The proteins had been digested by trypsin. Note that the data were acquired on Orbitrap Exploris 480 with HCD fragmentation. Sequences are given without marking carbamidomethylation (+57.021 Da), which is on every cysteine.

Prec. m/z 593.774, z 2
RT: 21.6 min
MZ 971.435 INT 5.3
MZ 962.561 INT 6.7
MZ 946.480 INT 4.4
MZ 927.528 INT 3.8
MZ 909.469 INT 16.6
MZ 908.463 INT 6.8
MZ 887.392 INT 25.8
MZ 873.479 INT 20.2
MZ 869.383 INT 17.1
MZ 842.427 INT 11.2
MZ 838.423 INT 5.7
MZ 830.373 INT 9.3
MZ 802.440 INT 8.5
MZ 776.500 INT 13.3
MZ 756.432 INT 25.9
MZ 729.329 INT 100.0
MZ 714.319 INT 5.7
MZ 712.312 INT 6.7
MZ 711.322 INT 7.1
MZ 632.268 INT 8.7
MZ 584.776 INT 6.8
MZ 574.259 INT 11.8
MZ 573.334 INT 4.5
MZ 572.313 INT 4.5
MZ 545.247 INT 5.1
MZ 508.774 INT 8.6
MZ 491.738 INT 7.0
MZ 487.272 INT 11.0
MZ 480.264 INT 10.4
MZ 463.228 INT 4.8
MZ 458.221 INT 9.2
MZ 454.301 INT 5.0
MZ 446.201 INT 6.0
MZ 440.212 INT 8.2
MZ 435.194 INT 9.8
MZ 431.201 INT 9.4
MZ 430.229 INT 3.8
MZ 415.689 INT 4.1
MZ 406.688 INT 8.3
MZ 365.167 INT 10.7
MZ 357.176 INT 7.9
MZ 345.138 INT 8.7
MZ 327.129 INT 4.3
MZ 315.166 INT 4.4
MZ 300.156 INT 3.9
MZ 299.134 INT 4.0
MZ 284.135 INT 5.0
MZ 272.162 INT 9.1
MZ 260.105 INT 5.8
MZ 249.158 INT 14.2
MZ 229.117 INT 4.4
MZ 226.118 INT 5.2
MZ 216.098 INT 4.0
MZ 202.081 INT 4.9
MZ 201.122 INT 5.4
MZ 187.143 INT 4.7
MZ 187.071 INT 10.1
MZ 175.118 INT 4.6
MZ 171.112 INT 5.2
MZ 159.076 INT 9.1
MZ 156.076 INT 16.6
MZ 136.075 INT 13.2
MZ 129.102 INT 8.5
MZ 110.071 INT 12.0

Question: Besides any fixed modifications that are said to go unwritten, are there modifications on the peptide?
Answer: No, none to report.

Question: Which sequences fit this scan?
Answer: ADIGTPSNFQH 99%

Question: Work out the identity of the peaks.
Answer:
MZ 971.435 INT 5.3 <none>
MZ 962.561 INT 6.7 <none>
MZ 946.480 INT 4.4 <none>
MZ 927.528 INT 3.8 <none>
MZ 909.469 INT 16.6 <none>
MZ 908.463 INT 6.8 <none>
MZ 887.392 INT 25.8 <y8>
MZ 873.479 INT 20.2 <none>
MZ 869.383 INT 17.1 <y8-H2O>
MZ 842.427 INT 11.2 <none>
MZ 838.423 INT 5.7 <none>
MZ 830.373 INT 9.3 <y7>
MZ 802.440 INT 8.5 <none>
MZ 776.500 INT 13.3 <none>
MZ 756.432 INT 25.9 <none>
MZ 729.329 INT 100.0 <y6>
MZ 714.319 INT 5.7 <none>
MZ 712.312 INT 6.7 <y6-NH3>
MZ 711.322 INT 7.1 <y6-H2O>
MZ 632.268 INT 8.7 <y5>
MZ 584.776 INT 6.8 <precursor-H2O^2+>
MZ 574.259 INT 11.8 <int PSNFQ>
MZ 573.334 INT 4.5 <none>
MZ 572.313 INT 4.5 <none>
MZ 545.247 INT 5.1 <y4>
MZ 508.774 INT 8.6 <none>
MZ 491.738 INT 7.0 <y9-H2O^2+>
MZ 487.272 INT 11.0 <none>
MZ 480.264 INT 10.4 <none>
MZ 463.228 INT 4.8 <none>
MZ 458.221 INT 9.2 <b5>
MZ 454.301 INT 5.0 <none>
MZ 446.201 INT 6.0 <int PSNF>
MZ 440.212 INT 8.2 <b5-H2O>
MZ 435.194 INT 9.8 <y8-H2O^2+>
MZ 431.201 INT 9.4 <y3>
MZ 430.229 INT 3.8 <a5>
MZ 415.689 INT 4.1 <y7^2+>
MZ 406.688 INT 8.3 <y7-H2O^2+>
MZ 365.167 INT 10.7 <y6^2+>
MZ 357.176 INT 7.9 <b4>
MZ 345.138 INT 8.7 <none>
MZ 327.129 INT 4.3 <none>
MZ 315.166 INT 4.4 <none>
MZ 300.156 INT 3.9 <b3>
MZ 299.134 INT 4.0 <int PSN>
MZ 284.135 INT 5.0 <y2>
MZ 272.162 INT 9.1 <a3>
MZ 260.105 INT 5.8 <none>
MZ 249.158 INT 14.2 <none>
MZ 229.117 INT 4.4 <int DI>
MZ 226.118 INT 5.2 <none>
MZ 216.098 INT 4.0 <none>
MZ 202.081 INT 4.9 <int SN>
MZ 201.122 INT 5.4 <int DI-CO>
MZ 187.143 INT 4.7 <none>
MZ 187.071 INT 10.1 <b2>
MZ 175.118 INT 4.6 <none>
MZ 171.112 INT 5.2 <int IG>
MZ 159.076 INT 9.1 <a2>
MZ 156.076 INT 16.6 <y1>
MZ 136.075 INT 13.2 <none>
MZ 129.102 INT 8.5 <none>
MZ 110.071 INT 12.0 <immonium H>

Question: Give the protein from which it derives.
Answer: Actin nucleation-promoting factor WASL (WASL, O00401), residues 201 to 211.